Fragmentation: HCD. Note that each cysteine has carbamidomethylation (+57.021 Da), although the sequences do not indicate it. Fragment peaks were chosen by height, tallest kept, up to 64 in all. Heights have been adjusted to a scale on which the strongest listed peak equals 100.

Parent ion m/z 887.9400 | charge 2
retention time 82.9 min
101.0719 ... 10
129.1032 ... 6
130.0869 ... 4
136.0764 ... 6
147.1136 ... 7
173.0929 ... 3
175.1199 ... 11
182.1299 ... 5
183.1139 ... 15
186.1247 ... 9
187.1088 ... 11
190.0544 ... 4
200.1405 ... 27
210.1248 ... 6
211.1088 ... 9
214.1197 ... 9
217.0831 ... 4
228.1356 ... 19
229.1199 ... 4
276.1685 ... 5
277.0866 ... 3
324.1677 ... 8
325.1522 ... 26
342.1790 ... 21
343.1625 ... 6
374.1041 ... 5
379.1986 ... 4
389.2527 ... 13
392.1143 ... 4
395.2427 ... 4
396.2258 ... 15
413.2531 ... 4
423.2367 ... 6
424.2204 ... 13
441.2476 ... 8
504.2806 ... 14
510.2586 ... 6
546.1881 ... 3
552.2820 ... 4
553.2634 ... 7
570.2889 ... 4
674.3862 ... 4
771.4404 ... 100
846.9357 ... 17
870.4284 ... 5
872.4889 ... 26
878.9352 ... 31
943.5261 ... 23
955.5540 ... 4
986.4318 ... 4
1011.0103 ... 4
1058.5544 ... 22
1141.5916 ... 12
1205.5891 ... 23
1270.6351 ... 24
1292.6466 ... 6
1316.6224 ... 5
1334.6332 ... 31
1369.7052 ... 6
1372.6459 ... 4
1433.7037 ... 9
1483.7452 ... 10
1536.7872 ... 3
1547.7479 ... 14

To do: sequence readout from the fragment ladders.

The precursor's neutral mass is 1773.865 Da, given m/z 887.9400 and charge 2+.

y-ion ladder, read starting at the C-terminus, from H2O plus a proton (19.018):
y1 175.1199: +156.1021 = R
y2 276.1685: +101.0486 = T
y3 389.2527: +113.0842 = L/I
y4 504.2806: +115.0279 = D
y6 674.3862: +170.1056 = possibly A + V, or G + L/I (order not shown)
y7 771.4404: +97.0542 = P
y8 872.4889: +101.0485 = T
y9 943.5261: +71.0372 = A
y10 1058.5544: +115.0283 = D
y11 1205.5891: +147.0347 = M(+15.99)
y12 1334.6332: +129.0441 = E
y13 1433.7037: +99.0705 = V
y14 1547.7479: +114.0442 = N
Delta mass, final y ion to intact peptide (MH+): 227.12 = possibly A + R, or L/I + N, or Q + V (order not shown)

The b series goes from the N-terminus, and its starting value is a proton (1.007):
b2 228.1356: +227.1283 = possibly A + R, or L/I + N, or Q + V (order not shown)
b3 342.1790: +114.0434 = N
b4 441.2476: +99.0686 = V
b5 570.2889: +129.0413 = E

Result: {227.1283}NVEM(ox)DATP{170.1056}DLTR, incomplete where a mass is shown. Any L could be I.

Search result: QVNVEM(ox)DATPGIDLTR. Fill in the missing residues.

227.1283: QV, 227.127 by calculation
170.1056: GI, 170.106 by calculation
Whole peptide: calculated 1773.857 Da, measured 1773.865.

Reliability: near certain
Assigned peaks:
y7 771.4404
y12 1334.6332
precursor-H2O++ 878.9352
a2 200.1405
b3-NH3 325.1522
y8 872.4889
y12-CH4SO 1270.6351
y9 943.5261
y11 1205.5891
y10 1058.5544
b3 342.1790
b2 228.1356
y4 504.2806
y14 1547.7479
y3 389.2527
b4-NH3 424.2204
y11-CH4SO 1141.5916
y1 175.1199
a1 101.0719
y14-CH4SO 1483.7452
int(VN) 214.1197
y13 1433.7037
b2-NH3 211.1088
int(VN-CO) 186.1247
b4 441.2476
b3-H2O 324.1677
b5-NH3 553.2634
b2-H2O 210.1248
b4-H2O 423.2367
y13-CH4SO 1369.7052
int(NVE) 343.1625
y12-H2O 1316.6224
y2 276.1685
int(EM(ox)D-H2O) 374.1041
y6 674.3862
int(EM(ox)D) 392.1143
a4 413.2531
b5-H2O 552.2820
b5 570.2889
b9-H2O 986.4318
int(VE) 229.1199
int(EM(ox)) 277.0866
int(AT) 173.0929